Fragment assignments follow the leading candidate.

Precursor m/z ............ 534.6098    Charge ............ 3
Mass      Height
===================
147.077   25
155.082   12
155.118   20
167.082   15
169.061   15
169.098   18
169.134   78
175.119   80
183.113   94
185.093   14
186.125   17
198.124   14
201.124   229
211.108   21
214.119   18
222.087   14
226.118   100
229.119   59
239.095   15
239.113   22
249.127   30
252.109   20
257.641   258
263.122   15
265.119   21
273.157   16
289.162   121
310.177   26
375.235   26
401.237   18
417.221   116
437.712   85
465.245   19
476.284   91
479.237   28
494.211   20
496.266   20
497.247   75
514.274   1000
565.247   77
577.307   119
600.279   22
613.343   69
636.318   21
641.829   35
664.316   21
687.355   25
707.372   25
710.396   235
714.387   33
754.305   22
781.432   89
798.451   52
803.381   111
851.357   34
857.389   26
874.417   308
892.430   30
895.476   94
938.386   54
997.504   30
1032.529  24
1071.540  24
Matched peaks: 514.274 (y5) | 874.417 (b8-18) | 257.641 (y5^2+) | 710.396 (y7) | 201.124 (a2) | 289.162 (y3) | 417.221 (y4) | 803.381 (b7-18) | 226.118 (internal PQ) | 895.476 (y9) | 781.432 (y8) | 437.712 (b8-18^2+) | 175.119 (y1) | 497.247 (y5-17) | 613.343 (y6) | 229.119 (b2) | 249.127 (y5-17^2+) | 892.430 (b8) | 479.237 (internal VNQH) | 310.177 (b3-18) | 687.355 (y13^2+) | 1032.529 (y10) | 211.108 (b2-18) | 494.211 (internal NQHN) | 252.109 (internal HN) | 169.098 (internal AP) | 214.119 (internal VN) | 186.125 (internal VN-28) | 198.124 (internal PQ-28)
Top hit: EVVNQHNAPVPQGGR
Reliability: almost certain, 99%
Mods: none
Calculated mass: 1600.8070 Da
Error: +0.4 ppm
Backbone bonds with an ion: 10 of 14
Stretches of unproven order: E1-V2, V3-Q5

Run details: Note that the peptides were measured with no protease digestion. Recorded on Q Exactive.